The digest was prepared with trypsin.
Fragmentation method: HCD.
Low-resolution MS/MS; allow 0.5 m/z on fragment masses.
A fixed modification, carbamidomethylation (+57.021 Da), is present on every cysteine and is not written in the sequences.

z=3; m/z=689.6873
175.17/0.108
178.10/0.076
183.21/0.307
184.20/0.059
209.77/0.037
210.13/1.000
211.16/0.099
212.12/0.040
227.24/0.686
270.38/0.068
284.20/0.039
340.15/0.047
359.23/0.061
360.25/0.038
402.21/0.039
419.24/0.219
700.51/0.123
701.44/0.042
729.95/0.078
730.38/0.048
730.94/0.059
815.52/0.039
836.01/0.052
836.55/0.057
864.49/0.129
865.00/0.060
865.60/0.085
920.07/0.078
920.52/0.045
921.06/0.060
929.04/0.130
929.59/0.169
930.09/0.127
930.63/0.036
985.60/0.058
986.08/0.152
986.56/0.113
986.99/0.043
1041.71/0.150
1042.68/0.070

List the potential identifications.
PLEGPDNFRPEDVIEALR
Reliability: firm, 99%

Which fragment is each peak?
183.21: a2
1041.71: y9
929.04: y16^2
864.49: y15^2
700.51: y6
175.17: y1
920.07: y16-18^2
729.95: y12^2
1042.68: y9 13C
359.23: y3
985.60: y17^2
836.01: y14^2
340.15: b3
701.44: y6 13C
815.52: y7

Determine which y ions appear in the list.
y1, y3, y6, y7, y9, y12, y14, y15, y16 and y17.